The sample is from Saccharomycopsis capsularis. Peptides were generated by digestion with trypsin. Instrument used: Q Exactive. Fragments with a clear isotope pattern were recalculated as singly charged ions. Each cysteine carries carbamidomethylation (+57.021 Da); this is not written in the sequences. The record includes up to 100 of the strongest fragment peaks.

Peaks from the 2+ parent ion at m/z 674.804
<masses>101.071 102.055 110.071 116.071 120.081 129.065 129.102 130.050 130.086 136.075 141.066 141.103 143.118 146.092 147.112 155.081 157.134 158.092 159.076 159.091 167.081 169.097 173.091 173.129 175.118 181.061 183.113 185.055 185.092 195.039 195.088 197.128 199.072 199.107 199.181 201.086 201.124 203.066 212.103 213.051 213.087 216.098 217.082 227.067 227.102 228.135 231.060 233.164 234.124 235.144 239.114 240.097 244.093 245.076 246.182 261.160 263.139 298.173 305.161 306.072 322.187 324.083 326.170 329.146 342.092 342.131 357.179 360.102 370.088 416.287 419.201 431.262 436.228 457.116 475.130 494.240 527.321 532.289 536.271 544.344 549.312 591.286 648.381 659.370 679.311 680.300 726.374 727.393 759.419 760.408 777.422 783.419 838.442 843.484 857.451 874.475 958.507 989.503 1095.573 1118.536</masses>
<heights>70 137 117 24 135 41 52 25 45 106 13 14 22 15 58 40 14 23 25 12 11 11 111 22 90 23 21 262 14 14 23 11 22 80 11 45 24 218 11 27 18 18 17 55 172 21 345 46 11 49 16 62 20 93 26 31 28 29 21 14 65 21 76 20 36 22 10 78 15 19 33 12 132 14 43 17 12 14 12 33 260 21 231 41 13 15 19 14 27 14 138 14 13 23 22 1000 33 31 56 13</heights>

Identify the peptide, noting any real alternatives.
DDEDPEVLNFR
Confidence: 0.99

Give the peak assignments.
y1 (175.12) | y2 (322.19) | y3 (436.23) | y4 (549.31) | y5 (648.38) | y6 (777.42) | y7 (874.48) | y8 (989.50) | y9 (1118.54) | b2 (231.06) | b3 (360.10) | b4 (475.13) | y1-NH3 (158.09) | y2-NH3 (305.16) | y3-NH3 (419.20) | y4-NH3 (532.29) | y6-H2O (759.42) | y7-NH3 (857.45) | b2-H2O (213.05) | b3-H2O (342.09) | b4-H2O (457.12) | a2 (203.07) | DP-CO internal (185.09) | PE-CO internal (199.11) | DP internal (213.09) | DE-CO internal (217.08) | DE-H2O internal (227.07) | PE internal (227.10) | LN internal (228.14) | DE internal (245.08) | PEV internal (326.17) | EDP internal (342.13) | imm. E (102.06) | imm. F (120.08)

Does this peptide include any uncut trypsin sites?
Missed cleavages: none.

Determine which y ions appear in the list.
y1, y2, y3, y4, y5, y6, y7, y8 and y9.

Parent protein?
Mannosyl-oligosaccharide glucosidase (DASC09_063490, A0AAV5QVM8, Saccharomycopsis crataegensis), residues 180 to 190.

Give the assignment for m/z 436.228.
The signal at m/z 436.228 is annotated y3: the last 3 residues (NFR), charge 1+.